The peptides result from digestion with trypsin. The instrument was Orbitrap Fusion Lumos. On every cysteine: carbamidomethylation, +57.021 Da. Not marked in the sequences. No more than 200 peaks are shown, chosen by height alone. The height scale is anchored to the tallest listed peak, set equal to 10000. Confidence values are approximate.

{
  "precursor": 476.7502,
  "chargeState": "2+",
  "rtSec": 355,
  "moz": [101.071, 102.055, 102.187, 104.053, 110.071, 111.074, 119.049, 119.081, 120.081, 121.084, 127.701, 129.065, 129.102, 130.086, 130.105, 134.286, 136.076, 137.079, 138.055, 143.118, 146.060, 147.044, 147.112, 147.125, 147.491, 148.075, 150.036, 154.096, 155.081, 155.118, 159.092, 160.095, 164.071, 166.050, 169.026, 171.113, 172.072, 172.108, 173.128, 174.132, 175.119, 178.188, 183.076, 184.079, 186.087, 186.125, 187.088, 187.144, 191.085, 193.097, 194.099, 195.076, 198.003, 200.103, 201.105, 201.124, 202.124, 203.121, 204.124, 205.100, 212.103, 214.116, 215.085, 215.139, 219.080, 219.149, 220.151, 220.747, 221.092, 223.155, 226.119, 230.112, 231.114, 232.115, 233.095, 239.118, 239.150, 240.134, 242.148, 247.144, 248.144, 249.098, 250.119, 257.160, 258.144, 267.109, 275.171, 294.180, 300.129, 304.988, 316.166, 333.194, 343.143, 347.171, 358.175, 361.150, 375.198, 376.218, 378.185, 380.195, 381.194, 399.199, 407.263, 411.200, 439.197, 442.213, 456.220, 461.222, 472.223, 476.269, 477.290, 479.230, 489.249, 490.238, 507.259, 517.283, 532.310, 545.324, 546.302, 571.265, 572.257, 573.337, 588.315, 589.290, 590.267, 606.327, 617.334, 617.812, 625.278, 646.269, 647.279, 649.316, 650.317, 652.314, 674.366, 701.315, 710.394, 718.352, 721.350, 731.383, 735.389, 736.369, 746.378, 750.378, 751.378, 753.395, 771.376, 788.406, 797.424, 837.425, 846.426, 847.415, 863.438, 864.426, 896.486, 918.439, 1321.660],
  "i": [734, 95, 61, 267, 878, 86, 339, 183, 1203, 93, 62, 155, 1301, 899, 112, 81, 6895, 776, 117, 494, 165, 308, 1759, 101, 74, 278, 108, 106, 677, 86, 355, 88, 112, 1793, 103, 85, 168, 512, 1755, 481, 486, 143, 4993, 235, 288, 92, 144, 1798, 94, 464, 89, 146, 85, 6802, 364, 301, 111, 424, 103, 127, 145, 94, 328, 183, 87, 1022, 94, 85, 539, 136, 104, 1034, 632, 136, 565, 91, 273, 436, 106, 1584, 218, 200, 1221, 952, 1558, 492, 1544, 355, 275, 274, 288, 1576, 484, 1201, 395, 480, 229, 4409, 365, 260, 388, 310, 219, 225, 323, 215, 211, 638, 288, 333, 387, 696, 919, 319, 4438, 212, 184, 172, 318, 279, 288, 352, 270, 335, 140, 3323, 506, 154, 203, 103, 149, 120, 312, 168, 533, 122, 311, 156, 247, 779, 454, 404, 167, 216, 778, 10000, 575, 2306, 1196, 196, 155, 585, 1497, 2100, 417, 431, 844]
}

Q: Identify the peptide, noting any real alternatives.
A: AQFVMTQK
Confidence: 99%

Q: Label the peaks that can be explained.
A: immonium Q 101.07; immonium M 104.05; immonium F 120.08; immonium F+i 121.08; y1-18 129.10; y1-17 130.09; y1-18+i 130.11; y1 147.11; a2 172.11; b2-17 183.08; b2-17+i 184.08; b2 200.10; b2+i 201.11; internal-VM-28 203.12; internal-VM-28+i 204.12; internal-MT-28 205.10; internal-TQ-18 212.10; internal-MT-18 215.09; internal-FV-28 219.15; internal-FV-28+i 220.15; internal-TQ 230.11; internal-VM 231.11; internal-VM+i 232.12; internal-MT 233.10; internal-FV 247.14; y2-18 257.16; y2-17 258.14; y2 275.17; b3 347.17; y3 376.22; internal-FVM 378.19; internal-FVMT 479.23; y4-18 489.25; y4-17 490.24; y4 507.26; y5-18 588.32; y5 606.33; y6-18 735.39; y6-17 736.37; y6 753.40; y7-18 863.44; y7-17 864.43